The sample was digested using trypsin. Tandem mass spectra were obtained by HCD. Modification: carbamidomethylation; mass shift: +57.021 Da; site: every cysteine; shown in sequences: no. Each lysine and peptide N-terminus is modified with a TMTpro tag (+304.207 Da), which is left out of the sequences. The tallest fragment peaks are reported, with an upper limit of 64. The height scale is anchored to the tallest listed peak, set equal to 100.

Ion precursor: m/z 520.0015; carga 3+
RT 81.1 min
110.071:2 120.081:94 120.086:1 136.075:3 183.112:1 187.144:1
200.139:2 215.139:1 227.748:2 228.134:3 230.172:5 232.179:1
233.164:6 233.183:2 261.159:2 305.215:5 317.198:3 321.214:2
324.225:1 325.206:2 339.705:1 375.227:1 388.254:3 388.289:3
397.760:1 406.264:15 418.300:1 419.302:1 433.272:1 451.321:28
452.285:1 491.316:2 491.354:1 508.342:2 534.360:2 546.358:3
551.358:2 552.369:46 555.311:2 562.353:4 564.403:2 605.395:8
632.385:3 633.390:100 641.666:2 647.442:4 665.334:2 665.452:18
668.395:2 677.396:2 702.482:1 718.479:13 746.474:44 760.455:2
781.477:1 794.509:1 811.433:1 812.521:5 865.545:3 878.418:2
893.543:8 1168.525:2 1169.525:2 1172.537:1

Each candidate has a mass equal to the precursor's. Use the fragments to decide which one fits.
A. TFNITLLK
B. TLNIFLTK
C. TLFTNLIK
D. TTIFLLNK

(B)
Matched fragment ions of the b and y series: 3 for A, 8 for B, 3 for C and 2 for D.

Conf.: 99%
Peak annotations: 120.081 -> immonium F, 187.144 -> int(LT-CO), 200.139 -> int(LN-CO), 215.139 -> int(LT), 228.134 -> int(LN), 233.164 -> int(IF-CO), 261.159 -> int(IF), 305.215 -> tag ion, 324.225 -> y3-H2O(2+), 397.760 -> y4-H2O(2+), 406.264 -> b1, 451.321 -> y1, 491.354 -> a2, 534.360 -> y2-H2O, 552.369 -> y2, 605.395 -> a3, 633.390 -> b3, 647.442 -> y3-H2O, 665.452 -> y3, 718.479 -> a4, 746.474 -> b4, 794.509 -> y4-H2O, 812.521 -> y4, 865.545 -> a5, 893.543 -> b5